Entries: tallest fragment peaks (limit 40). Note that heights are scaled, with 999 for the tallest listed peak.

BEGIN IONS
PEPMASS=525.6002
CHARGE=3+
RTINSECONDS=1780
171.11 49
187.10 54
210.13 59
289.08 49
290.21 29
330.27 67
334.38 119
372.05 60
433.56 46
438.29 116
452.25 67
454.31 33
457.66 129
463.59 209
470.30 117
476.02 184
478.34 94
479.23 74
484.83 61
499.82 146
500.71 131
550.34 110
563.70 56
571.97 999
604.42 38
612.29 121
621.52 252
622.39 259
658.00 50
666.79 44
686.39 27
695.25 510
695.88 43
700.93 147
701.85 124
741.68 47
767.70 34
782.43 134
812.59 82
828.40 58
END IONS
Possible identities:
- GEFVWKSHKWDR (0.99)
Modified residues: none; Molecular formula: C74H103N21O18; Theoretical neutral mass: 1573.7790 Da; Precursor mass error: -0.1 ppm; Matched intensity: 56%; Bond coverage: 7 of 11; Protein: Hemopexin (HPX, P02790); Protein positions: 72-83; Species: Homo sapiens; Order not fixed by the main ion series: G1-E2, W5-K6, S7-H8, W10-D11
Marked peaks: 571.97 y8^2+, 695.25 y10^2+, 621.52 y9^2+, 463.59 y10^3+, 476.02 y3, 700.93 b11^2+, 612.29 y9-18^2+, 334.38 b3, 550.34 b9^2+, 828.40 y6, 187.10 b2, 604.42 y4

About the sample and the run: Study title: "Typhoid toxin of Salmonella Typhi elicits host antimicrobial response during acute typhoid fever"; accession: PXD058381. Sample species: Homo sapiens. Experimental condition: material: blood plasma, immunodepleted of 14 abundant proteins. Proteins were proteolysed with trypsin. Tandem mass spectra were obtained on LTQ Orbitrap Elite by means of CID fragmentation. Fragment m/z values are accurate only to about 0.5.